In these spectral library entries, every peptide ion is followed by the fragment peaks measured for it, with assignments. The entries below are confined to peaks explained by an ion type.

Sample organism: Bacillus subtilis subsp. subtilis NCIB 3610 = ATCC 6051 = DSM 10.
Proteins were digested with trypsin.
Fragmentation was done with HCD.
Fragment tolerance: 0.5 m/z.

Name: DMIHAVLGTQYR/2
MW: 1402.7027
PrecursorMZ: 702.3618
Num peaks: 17
219.09 365 a2
247.10 401 b2
321.08 79 y2-NH3
469.15 157 a4
497.14 365 b4
523.14 999 y9²⁺
540.22 120 a5
568.19 391 b5
579.71 115 y10²⁺
624.21 451 y5
667.18 152 b6
737.31 545 y6
836.33 521 y7
837.37 894 b8
838.52 132 b8 isotope
907.37 700 y8
1044.48 185 y9
Assignment confidence: 99%

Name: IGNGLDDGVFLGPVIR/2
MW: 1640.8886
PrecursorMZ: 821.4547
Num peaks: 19
257.07 86 a3
267.10 87 b3-H2O
268.12 214 b3-NH3
285.19 367 b3
288.22 134 y2
325.16 224 b4-NH3
342.17 361 b4
387.14 100 y3
427.20 195 a5
455.16 138 b5
484.17 278 y4
524.27 126 y5-NH3
541.28 999 y5
654.36 442 y6
801.40 769 y7
900.49 126 y8
957.47 352 y9
1072.51 228 y10
1187.60 366 y11
Assignment confidence: 99%

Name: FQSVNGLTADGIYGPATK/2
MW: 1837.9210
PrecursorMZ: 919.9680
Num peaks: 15
248.40 351 y2 or a2
259.04 461 b2-NH3
276.07 888 b2
345.09 651 b3-H2O
363.20 490 b3
416.19 529 y4
417.16 186 y4 isotope
444.19 252 b4-H2O
455.17 220 y5-H2O
473.29 999 y5
636.20 850 y6
637.22 155 y6 isotope
806.26 362 y8
992.44 205 y10
1093.52 295 y11
Assignment confidence: 99%

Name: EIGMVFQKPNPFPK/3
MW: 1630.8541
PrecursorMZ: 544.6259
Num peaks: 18
215.11 850 a2
225.08 192 b2-H2O
243.09 183 b2
244.19 741 y2
300.16 84 b3
414.44 209 y7²⁺
488.15 262 y4
551.83 999 y9²⁺
601.23 399 y10²⁺
695.56 726 y12²⁺
699.25 728 y6
700.29 213 y6 isotope
827.39 338 y7
828.38 109 y7 isotope
938.46 81 y8-NH3
955.48 129 y8
1102.52 123 y9
1103.54 82 y9 isotope
Assignment confidence: 99%

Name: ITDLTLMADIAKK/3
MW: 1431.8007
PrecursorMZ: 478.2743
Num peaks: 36
215.13 393 b2
275.20 236 y2
302.10 53 a3
312.16 349 b3-H2O
323.42 81 y6²⁺
328.18 72 y3-H2O
330.18 514 b3
346.22 297 y3
388.94 148 y7²⁺
395.19 65 b7²⁺
425.22 134 b4-H2O
443.18 120 b4
445.47 148 y8²⁺
459.29 314 y4
460.28 92 y4 isotope
495.96 272 y9²⁺
516.23 64 a5
526.22 271 b5-H2O
527.27 68 b5-H2O isotope
544.20 176 b5 or b10²⁺
552.47 265 y10²⁺
574.31 330 y5
575.27 94 y5 isotope
610.02 432 y11²⁺
645.25 797 y6
646.22 243 y6 isotope
651.52 135 y12-H2O²⁺
657.27 102 b6
660.47 778 y12²⁺
776.33 999 y7
777.40 392 y7 isotope
889.43 539 y8
890.51 245 y8 isotope
990.55 512 y9
991.64 242 y9 isotope
1103.68 79 y10
Assignment confidence: 99%